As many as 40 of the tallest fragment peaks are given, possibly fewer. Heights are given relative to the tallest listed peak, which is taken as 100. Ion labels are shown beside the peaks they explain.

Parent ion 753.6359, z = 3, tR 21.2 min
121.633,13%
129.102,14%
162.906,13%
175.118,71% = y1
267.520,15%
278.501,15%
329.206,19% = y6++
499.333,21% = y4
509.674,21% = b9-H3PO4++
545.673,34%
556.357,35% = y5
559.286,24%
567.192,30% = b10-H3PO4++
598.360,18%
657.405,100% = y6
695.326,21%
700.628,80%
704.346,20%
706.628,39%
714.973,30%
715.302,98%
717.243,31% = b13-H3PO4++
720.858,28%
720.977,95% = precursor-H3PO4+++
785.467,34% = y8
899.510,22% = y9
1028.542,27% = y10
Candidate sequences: {"AS(ph)DDEHDEHDENGATGPVKR": "90%"}
Formula: C86H132N29O41P; Monoisotopic mass: 2257.8873 Da; Precursor error: -0.6 ppm; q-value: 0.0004; Protein: Lupus La protein (SSB, P05455); Taxon: Homo sapiens; Neutral mass: 2257.886 Da; Cleavage: one end was not made by the enzyme; Order taken from the database: A1-D10, G13-A14, P17-K19

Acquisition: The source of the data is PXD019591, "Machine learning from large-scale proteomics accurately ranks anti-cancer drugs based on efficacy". Source organism: Homo sapiens. Sample conditions: material: cancer cell line. Digestion protease: trypsin. Recorded on Q Exactive Plus.